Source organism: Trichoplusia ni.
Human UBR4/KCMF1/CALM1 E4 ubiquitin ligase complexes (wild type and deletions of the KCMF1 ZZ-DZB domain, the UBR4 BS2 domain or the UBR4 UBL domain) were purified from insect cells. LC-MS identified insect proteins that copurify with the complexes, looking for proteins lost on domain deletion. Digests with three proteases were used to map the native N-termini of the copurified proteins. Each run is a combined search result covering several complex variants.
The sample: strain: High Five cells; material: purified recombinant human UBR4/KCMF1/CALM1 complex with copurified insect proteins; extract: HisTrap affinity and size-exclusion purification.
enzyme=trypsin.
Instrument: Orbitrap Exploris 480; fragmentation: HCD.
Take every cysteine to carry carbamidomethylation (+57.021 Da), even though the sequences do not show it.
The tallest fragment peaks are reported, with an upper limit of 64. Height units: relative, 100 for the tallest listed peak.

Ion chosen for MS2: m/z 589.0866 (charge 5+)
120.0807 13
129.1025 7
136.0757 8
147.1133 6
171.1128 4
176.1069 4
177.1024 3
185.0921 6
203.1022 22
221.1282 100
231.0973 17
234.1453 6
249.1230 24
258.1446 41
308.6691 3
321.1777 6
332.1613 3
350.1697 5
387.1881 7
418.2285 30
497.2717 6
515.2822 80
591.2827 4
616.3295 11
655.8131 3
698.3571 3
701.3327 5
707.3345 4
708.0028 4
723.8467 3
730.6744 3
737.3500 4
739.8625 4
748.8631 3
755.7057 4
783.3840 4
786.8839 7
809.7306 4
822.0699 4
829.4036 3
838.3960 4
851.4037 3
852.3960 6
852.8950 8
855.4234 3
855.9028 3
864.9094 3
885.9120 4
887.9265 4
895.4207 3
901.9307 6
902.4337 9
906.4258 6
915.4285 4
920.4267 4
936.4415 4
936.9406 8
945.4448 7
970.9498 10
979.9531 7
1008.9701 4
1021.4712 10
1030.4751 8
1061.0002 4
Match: TFTEYTTSEHIRHQGYVSSTTPPSSK, probability 90%
Mods: none
Elemental formula: C128H193N35O45
Error: +2.6 ppm
Share of listed intensity explained: 67%
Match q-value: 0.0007
Measured neutral mass: 2940.397 Da
Residues whose order the peaks leave open: T1-F2, E4-T20
Peak annotations: imm(F) (120.08), y(1)-H2O (129.10), imm(Y) (136.08), y(1) (147.11), internal PS (185.09), internal TT (203.10), a(2) (221.13), internal TE (231.10), y(2) (234.15), b(2) (249.12), y(5)++ (258.14), y(6)++ (308.67), y(3) (321.18), b(3)-H2O (332.16), b(3) (350.17), internal STTP (387.19), y(4) (418.23), y(5)-H2O (497.27), y(5) (515.28), y(6) (616.33), b(15)-H2O++ (885.91), b(18)-NH3++ (1061.00)